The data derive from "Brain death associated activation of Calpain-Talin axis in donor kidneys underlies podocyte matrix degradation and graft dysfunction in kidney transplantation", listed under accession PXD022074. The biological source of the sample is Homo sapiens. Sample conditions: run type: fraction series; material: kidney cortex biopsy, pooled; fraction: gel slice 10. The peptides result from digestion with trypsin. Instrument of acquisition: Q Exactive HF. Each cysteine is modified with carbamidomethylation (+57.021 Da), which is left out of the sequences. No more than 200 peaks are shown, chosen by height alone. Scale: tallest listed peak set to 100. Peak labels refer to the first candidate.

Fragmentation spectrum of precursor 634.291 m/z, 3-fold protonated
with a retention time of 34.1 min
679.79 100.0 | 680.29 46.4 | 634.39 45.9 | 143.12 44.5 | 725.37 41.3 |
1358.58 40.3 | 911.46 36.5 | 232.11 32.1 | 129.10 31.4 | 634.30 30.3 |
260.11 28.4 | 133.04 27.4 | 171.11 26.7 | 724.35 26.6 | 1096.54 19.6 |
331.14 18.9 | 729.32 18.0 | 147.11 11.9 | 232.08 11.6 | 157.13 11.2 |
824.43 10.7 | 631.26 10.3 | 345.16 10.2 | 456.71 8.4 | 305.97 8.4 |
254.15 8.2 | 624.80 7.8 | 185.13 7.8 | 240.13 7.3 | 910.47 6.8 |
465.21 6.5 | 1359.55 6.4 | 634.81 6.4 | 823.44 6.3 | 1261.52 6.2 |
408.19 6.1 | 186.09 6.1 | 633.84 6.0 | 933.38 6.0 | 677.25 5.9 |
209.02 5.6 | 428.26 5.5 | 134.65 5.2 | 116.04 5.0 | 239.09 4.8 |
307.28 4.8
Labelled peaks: y1+ (147.11), y4+ (465.21), y10+ (1261.52), y10++ (631.26), y11++ (679.79), y12++ (729.32), b2+ (185.13), b3+ (345.16), y1-H2O+ (129.10), a2+ (157.13), int. ACV (331.14), imm. C(cam) (133.04), y11++ M+1 (680.29)
ID: IACVVPSECEKYCGTK
Conf.: 90%
Molecular formula: C79H129N21O27S3; Intensity explained: 37%; Protein: Sodium/glucose cotransporter 1 (SLC5A1, P13866); Protein's organism: Homo sapiens; Neutral mass: 1899.851 Da